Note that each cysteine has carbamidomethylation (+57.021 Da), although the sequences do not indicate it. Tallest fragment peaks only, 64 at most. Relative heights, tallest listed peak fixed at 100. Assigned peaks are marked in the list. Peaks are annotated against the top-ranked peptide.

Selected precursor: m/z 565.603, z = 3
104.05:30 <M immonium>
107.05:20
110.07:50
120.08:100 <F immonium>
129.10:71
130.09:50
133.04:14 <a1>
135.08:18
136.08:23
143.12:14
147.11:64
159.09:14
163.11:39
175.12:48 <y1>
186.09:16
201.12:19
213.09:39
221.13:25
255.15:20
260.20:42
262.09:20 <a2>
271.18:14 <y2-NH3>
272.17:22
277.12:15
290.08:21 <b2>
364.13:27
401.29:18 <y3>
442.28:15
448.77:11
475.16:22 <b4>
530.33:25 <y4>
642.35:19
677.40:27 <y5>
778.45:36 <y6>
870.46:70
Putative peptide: CEGQMPDVTFELLR - 0.99
Bonds covered: 7 of 13
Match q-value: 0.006
Species: Equus caballus
Measured neutral mass: 1693.787 Da
Residues whose order the peaks leave open: C1-E2, G3-Q4, M5-V8

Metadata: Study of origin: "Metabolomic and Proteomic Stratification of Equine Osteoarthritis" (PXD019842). Sample from Equus caballus. Digested with trypsin. Spectrometer: Q Exactive.